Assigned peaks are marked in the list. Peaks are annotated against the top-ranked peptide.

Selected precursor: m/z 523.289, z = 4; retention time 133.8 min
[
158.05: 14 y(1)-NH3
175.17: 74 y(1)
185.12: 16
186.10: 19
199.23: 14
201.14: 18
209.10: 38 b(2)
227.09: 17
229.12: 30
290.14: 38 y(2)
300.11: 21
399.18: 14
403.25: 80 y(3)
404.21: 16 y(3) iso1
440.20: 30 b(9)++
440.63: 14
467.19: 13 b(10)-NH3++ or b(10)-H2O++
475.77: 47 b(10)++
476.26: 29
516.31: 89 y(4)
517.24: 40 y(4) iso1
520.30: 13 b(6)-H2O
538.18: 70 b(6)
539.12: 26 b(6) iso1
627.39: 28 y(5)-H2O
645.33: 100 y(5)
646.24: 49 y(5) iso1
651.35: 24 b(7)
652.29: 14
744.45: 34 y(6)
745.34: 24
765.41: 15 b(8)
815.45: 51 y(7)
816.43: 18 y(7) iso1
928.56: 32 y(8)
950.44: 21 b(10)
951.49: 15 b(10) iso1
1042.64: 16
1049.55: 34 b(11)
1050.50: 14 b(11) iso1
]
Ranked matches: {"AHGGTNINNAVLLAVELLDR": "99%"}
PTMs: none
Elemental formula: C90H152N28O29
Calculated monoisotopic mass: 2089.1280 Da
Intensity explained: 81%
Precursor neutral mass: 2089.127 Da

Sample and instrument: The specimen is from Mus musculus. The proteins had been digested by trypsin. MS2 resolution: low (0.5 m/z tolerance).